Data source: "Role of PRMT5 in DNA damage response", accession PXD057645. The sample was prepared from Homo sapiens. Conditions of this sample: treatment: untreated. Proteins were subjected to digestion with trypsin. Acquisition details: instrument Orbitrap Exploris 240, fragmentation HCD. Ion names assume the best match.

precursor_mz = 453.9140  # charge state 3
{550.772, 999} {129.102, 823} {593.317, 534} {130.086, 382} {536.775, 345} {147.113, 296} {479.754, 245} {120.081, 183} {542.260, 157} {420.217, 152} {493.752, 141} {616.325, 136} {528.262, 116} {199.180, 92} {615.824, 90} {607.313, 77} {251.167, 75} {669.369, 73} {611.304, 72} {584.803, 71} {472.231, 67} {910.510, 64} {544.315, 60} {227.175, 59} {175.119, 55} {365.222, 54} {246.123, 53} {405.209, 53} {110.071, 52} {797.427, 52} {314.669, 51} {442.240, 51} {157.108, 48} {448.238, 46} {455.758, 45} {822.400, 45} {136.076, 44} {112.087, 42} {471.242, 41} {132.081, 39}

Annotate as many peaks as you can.
112.09 imm(R-17), 120.08 imm(F), 129.10 y(1)-18, 130.09 y(1)-17, 147.11 y(1), 314.67 b(4)(2+), 420.22 b(6)(2+), 448.24 p-17(3+), 472.23 b(3), 493.75 b(7)(2+), 542.26 b(8)-17(2+), 550.77 b(8)(2+), 593.32 y(9)-18(2+), 607.31 b(9)(2+), 611.30 b(4)-17, 822.40 b(6)-17

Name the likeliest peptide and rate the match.
RWERPNFNIK
Assignment confidence: 99%

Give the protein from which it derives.
Large ribosomal subunit protein bL19m (MRPL19, P49406), residues 232 to 241.

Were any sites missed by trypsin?
The peptide has 1, after R1.